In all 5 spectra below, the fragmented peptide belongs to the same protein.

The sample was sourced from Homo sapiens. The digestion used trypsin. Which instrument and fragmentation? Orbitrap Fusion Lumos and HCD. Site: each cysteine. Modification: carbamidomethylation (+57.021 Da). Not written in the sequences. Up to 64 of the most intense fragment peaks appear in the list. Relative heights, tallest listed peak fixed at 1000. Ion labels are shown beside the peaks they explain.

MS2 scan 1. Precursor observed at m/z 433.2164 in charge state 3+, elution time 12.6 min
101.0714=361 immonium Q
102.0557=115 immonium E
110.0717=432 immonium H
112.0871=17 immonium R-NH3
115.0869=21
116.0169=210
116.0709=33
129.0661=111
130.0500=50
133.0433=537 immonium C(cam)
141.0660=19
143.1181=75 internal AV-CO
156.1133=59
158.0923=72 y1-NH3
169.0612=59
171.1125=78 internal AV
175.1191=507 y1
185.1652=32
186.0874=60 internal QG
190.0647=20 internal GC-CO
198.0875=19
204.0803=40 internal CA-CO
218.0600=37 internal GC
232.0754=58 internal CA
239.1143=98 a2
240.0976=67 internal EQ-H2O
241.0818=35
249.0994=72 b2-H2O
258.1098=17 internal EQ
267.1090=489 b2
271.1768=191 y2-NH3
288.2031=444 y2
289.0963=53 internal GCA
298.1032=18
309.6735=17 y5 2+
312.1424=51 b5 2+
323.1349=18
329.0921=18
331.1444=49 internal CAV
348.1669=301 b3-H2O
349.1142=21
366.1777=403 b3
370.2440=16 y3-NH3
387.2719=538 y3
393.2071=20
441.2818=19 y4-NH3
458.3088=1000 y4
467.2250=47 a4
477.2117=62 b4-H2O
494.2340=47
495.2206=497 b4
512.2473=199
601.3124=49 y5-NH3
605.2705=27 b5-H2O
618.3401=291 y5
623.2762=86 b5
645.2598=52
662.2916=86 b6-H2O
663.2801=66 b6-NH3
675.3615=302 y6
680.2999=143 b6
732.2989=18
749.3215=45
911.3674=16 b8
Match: HEVEQGCAVLR
Confidence: near certain, 99%

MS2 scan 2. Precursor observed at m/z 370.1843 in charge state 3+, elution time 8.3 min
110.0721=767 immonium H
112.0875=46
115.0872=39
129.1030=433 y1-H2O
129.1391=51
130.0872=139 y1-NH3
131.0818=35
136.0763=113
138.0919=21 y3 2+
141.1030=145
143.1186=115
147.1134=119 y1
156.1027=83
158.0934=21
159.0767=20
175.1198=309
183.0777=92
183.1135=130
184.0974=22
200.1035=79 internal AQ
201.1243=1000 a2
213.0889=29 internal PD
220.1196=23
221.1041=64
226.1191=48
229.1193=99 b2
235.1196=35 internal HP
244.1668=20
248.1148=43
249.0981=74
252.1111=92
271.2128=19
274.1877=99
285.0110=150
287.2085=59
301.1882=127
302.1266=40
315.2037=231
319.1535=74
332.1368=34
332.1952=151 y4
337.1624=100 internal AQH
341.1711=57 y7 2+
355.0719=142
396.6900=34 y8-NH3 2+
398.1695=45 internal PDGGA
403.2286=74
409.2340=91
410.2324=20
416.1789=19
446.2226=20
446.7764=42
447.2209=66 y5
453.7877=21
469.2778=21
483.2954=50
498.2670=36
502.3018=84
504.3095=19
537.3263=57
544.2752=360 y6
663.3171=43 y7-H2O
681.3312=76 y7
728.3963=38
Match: DLAQHPDGGAK
Confidence: near certain, 99%

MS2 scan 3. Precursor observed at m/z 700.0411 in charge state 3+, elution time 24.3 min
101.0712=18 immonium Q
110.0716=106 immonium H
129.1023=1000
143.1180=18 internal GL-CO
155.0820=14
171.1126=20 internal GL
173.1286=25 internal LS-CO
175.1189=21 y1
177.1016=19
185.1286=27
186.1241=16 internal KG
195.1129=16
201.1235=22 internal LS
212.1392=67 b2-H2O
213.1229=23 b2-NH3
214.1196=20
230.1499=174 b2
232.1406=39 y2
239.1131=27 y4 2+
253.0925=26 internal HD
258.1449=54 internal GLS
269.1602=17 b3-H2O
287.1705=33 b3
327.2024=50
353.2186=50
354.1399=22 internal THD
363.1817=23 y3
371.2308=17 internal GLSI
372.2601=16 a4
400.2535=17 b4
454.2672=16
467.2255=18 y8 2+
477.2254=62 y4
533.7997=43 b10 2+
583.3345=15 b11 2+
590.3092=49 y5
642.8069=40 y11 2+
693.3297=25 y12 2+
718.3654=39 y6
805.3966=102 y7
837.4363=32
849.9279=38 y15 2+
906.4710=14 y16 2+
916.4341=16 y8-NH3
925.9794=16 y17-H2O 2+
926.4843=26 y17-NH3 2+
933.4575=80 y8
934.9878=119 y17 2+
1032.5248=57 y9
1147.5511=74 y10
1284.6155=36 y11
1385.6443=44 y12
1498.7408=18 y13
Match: TKGLSILTHDVQSQLNMGR
Confidence: near certain, 99%

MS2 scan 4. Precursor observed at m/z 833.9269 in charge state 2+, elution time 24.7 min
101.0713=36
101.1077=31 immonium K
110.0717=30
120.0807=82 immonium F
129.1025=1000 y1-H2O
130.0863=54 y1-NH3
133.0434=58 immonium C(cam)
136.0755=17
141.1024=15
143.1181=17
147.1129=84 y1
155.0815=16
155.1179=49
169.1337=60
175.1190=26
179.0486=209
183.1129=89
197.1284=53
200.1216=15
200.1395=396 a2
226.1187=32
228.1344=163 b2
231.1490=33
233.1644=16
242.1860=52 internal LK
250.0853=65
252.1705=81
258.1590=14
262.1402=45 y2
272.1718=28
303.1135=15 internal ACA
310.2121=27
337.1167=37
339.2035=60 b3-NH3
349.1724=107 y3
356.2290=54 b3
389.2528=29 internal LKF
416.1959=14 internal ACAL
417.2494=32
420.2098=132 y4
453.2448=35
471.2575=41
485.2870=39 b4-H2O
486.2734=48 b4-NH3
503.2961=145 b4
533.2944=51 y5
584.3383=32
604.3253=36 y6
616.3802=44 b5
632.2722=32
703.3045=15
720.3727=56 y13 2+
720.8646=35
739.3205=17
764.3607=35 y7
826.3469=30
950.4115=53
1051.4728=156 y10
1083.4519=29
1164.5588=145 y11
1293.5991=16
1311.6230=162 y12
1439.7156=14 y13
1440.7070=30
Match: NLKFLTDACALASDK
Confidence: near certain, 99%

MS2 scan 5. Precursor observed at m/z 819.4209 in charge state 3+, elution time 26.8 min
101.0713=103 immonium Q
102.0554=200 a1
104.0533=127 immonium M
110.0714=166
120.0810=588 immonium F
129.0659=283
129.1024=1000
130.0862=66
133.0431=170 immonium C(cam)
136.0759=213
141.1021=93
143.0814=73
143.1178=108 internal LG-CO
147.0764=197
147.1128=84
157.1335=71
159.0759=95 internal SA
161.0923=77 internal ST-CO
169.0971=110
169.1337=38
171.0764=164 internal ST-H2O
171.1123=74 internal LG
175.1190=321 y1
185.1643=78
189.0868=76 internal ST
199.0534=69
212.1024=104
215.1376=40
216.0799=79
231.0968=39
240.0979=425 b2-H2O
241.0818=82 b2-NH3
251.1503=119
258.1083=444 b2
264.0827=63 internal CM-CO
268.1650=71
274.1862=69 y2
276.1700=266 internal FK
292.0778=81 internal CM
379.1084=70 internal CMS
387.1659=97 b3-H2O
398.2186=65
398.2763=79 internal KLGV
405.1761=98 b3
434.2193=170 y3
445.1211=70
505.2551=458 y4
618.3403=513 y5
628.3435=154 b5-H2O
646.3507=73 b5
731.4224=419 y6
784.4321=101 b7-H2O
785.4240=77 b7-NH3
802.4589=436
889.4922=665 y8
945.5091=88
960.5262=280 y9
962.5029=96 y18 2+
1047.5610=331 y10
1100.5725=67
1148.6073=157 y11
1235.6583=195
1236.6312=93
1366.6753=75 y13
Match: EQFKLGVKCMSTSASALLACVR
Confidence: near certain, 99%

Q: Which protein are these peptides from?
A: Talin rod domain-containing protein 1 (TLNRD1, Q9H1K6).

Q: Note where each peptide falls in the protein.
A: TKGLSILTHDVQSQLNMGR (86-104), HEVEQGCAVLR (158-168), NLKFLTDACALASDK (190-204), EQFKLGVKCMSTSASALLACVR (212-233), DLAQHPDGGAK (308-318).

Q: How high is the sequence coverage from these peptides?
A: Residue count: 78 covered of 362 total (22%).